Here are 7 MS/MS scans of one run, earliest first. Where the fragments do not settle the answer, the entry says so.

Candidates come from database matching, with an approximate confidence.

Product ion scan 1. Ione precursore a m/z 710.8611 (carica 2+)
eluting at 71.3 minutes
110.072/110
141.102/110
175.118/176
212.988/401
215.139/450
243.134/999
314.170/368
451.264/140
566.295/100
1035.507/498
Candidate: LEAAPASVDDYIR with an M+1 precursor
Confidence: secure
Alternatives: none
Molecular formula: C62H98N16O22
Calculated mass: 1418.7042 Da
Peak identities:
175.118,y1 +R
451.264,y3 +YI
566.295,y4 +D
1035.507,y9
243.134,b2 +LE
314.170,b3 +A
215.139,a2

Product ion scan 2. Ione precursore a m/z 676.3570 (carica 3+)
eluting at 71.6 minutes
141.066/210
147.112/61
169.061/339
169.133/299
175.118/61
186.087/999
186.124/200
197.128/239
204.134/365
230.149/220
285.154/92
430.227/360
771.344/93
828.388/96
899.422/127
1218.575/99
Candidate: ANVTKPVVGYVAGFTAPEGK with a sodium ion in place of a proton (+21.982 Da); the site is not settled
Confidence: uncertain
Alternatives: none
Peak identities:
147.112,y1 +K
204.134,y2 +G
828.388,y8
899.422,y9 +A
1218.575,y12 +GYV
186.087,b2 +AN
285.154,b3 +V
186.124,y2-18
169.061,b2-17
169.133,int(PV-28)
197.128,int(PV)
230.149,int(TK)

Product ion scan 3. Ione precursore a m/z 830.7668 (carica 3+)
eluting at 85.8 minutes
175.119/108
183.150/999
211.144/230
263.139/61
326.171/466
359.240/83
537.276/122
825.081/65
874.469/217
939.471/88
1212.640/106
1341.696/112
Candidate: PLDTSVPARPDEPQLSEVAELAR
Confidence: probable
Alternatives: none
Molecular formula: C107H176N30O38
Calculated mass: 2489.2762 Da
Peak identities:
175.119,y1 +R
359.240,y3 +LA
874.469,y8
1212.640,y11 +PQL
1341.696,y12 +E
211.144,b2 +PL
326.171,b3 +D
183.150,a2
825.081,precursor-17^3
537.276,int(PARPD)

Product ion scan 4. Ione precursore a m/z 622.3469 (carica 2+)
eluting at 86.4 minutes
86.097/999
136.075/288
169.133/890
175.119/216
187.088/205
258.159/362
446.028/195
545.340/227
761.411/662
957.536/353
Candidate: WVPVTDSLGLR with an M+1 precursor
Confidence: probable
Alternatives: none
Molecular formula: C57H91N15O16
Calculated mass: 1241.6768 Da
Peak identities:
175.119,y1 +R
545.340,y5
761.411,y7 +TD
957.536,y9 +PV
258.159,a2
86.097,imm. L/I

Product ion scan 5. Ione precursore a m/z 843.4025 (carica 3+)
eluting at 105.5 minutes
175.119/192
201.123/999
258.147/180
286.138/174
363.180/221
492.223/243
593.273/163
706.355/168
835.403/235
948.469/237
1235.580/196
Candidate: EGVVTVEESNTFGTELELTEGMR with an M+1 precursor
Confidence: probable
Alternatives: none
Molecular formula: C106H171N27O42S
Calculated mass: 2526.1796 Da
Peak identities:
175.119,y1 +R
363.180,y3 +GM
492.223,y4 +E
593.273,y5 +T
706.355,y6 +L
835.403,y7 +E
948.469,y8 +L
1235.580,y11 +GTE
286.138,b3 +EGV
258.147,a3
201.123,int(VT)

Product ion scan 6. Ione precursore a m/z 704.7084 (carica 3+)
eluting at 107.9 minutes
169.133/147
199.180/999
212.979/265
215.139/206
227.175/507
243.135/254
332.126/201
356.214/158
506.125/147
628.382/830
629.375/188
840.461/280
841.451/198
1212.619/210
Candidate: ILELMEAVDASVPDPIRDK with an M+1 precursor
Confidence: probable
Alternatives: none
Molecular formula: C92H155N23O31S
Calculated mass: 2110.0980 Da
Peak identities:
628.382,y5
840.461,y7 +PD
1212.619,y11
227.175,b2 +IL
356.214,b3 +E
199.180,a2
215.139,int(LE-28)
243.135,int(LE)
332.126,int(MEA)

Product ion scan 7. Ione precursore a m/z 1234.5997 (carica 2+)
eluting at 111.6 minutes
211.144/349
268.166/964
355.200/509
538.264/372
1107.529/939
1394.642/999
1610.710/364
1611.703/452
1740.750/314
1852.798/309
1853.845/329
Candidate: IPGLSFLESEGETPETIEAYER with an M+1 precursor
Confidence: probable
Alternatives: none
Molecular formula: C109H167N25O40
Calculated mass: 2466.1802 Da
Peak identities:
538.264,y4
1107.529,y9
1394.642,y12 +GET
1610.710,y14 +SE
211.144,b2 +IP
268.166,b3 +G
355.200,int(PGLS)
1611.703,y14+i

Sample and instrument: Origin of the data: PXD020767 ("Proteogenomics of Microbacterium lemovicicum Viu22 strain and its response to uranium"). Source organism: Microbacterium sp. LEw-1055. Shotgun proteomics of the bacterium Microbacterium lemovicicum Viu22 exposed to 10 µM uranyl nitrate versus an untreated control, sampled at 30 min, 4 h and 24 h. Proteins were identified against a database derived from the strain's complete genome. Recorded for this sample: strain: Viu22. The protein sample was treated with trypsin for digestion. What were the spectra measured on? Q Exactive HF.